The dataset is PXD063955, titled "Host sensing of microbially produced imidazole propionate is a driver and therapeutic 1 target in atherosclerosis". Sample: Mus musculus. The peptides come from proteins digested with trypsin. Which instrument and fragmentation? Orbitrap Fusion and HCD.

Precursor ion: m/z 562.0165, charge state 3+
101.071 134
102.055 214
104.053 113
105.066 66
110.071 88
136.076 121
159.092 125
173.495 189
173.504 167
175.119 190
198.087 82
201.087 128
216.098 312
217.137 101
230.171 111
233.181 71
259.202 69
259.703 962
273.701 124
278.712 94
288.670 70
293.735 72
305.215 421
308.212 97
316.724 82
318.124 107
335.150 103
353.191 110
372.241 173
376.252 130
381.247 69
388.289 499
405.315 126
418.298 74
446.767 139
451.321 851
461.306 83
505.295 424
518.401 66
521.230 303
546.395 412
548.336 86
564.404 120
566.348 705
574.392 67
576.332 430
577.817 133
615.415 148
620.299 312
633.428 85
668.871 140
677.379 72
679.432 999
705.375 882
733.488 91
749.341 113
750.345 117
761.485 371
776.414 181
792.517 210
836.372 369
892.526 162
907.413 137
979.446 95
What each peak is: 101.071 = imm(Q) | 104.053 = imm(M) | 273.701 = b2²⁺ | 305.215 = tag ion | 308.212 = b3-H2O²⁺ | 372.241 = b4-H2O²⁺ | 381.247 = b4²⁺ | 405.315 = a1 | 446.767 = b5²⁺ | 451.321 = y1 | 518.401 = a2 | 546.395 = b2 | 548.336 = y2-H2O | 566.348 = y2 | 615.415 = b3-H2O | 633.428 = b3 | 679.432 = y3 | 733.488 = a4 | 761.485 = b4 | 792.517 = y4 | 892.526 = b5
Ranked matches:
#1 K[+304.2071]LSQMILDK[+304.2071] (confidence 0.95)
Modifications: a TMTpro tag on K1 and a TMTpro tag on K9 | Theoretical neutral mass: 1683.0250 Da | Precursor error: +1.6 ppm | Cleavages seen: 7 of 8 | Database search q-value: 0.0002 | From protein: 26S proteasome non-ATPase regulatory subunit 11 (Psmd11, Q8BG32) | Location: 364-372 | Organism: Mus musculus | Precursor neutral mass: 1683.028 Da | Order taken from the database: K1-L2